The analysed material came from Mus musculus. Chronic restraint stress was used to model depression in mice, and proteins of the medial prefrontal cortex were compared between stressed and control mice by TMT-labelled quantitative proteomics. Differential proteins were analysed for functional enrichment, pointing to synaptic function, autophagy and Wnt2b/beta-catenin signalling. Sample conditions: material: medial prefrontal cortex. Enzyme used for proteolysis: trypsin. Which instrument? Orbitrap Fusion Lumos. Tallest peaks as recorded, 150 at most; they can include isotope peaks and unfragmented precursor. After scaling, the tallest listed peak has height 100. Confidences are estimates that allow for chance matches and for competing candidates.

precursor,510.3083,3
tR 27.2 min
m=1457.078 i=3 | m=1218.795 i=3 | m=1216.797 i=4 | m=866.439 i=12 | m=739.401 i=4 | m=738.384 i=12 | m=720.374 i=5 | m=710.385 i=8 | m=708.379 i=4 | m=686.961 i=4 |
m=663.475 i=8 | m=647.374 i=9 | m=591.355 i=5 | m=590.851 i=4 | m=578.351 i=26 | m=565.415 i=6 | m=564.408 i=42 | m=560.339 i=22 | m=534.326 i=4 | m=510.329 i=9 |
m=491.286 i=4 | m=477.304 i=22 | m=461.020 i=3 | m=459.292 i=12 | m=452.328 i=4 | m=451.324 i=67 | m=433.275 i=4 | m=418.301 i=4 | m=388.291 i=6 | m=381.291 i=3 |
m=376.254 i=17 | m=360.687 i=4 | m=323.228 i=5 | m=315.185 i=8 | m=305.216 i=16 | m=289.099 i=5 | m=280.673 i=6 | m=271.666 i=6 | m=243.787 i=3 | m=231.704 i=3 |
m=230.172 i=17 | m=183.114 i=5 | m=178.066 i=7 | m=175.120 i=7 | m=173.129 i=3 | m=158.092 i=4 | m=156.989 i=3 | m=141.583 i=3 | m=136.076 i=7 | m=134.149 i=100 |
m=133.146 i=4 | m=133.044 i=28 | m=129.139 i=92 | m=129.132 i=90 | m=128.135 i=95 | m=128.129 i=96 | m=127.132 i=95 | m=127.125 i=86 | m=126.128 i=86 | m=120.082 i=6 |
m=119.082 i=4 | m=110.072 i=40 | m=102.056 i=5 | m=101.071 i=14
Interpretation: [+304.2071]-ATTC[+57.0215]QVIK[+304.2071]
ID confidence: secure, 99%
Calculated monoisotopic mass: 1527.8940 Da
Error: +5.9 ppm
Bonds covered: 7 of 7
From protein: A-kinase anchor protein 12 (Akap12, Q9WTQ5)
Residues: 1110-1117
Species: Mus musculus
Peak labels: 134.149 tag reporter, 128.129 tag reporter, 127.132 tag reporter, 128.135 tag reporter, 129.139 tag reporter, 129.132 tag reporter, 126.128 tag reporter, 127.125 tag reporter, 451.324 y1+, 564.408 y2+, 133.044 imm(C(cam)), 578.351 b3+, 560.339 b3-H2O+, 477.304 b2+, 376.254 b1+, 305.216 tag ion, 101.071 imm(Q), 738.384 b4+, 866.439 b5+, 459.292 b2-H2O+, 710.385 a4+, 663.475 y3+, 565.415 y2+ 13C, 289.099 int. C[+57.0215]Q, 720.374 b4-H2O+, 452.328 y1+ 13C, 133.146 tag reporter